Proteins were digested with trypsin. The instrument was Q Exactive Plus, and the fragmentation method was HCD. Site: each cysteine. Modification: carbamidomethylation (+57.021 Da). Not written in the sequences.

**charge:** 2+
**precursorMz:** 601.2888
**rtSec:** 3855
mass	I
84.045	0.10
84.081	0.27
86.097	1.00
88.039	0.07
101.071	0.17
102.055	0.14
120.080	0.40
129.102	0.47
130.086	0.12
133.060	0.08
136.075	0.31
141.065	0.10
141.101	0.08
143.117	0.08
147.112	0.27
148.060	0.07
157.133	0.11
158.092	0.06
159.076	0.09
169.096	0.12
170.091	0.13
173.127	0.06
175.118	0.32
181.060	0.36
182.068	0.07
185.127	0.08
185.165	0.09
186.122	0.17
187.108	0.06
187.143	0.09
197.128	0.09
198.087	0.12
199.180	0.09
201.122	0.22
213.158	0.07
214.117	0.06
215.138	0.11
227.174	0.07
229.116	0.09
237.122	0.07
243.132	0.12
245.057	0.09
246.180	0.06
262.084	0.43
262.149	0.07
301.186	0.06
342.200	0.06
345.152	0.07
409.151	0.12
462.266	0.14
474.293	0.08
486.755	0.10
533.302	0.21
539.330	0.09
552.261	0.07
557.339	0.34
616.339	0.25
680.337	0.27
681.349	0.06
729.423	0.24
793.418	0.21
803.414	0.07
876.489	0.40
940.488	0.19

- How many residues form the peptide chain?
  Its length is 10 residues.

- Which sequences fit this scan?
  NM[Oxidation]FLM[Oxidation]ASISR - 0.99

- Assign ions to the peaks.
  86.10 [imm L/I], 120.08 [imm F], 158.09 [y1-NH3], 175.12 [y1], 198.09 [b2-CH4SO], 245.06 [b2-NH3], 262.08 [b2], 262.15 [y2], 345.15 [b3-CH4SO], 409.15 [b3], 462.27 [y4], 533.30 [y5], 616.34 [y6-CH4SO], 680.34 [y6], 729.42 [y7-CH4SO], 793.42 [y7], 876.49 [y8-CH4SO], 940.49 [y8]

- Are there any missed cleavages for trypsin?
  No missed cleavages.

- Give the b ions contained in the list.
  b2 and b3.

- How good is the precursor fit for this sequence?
  That is an error of -0.1 ppm, since the calculated m/z is 601.2888.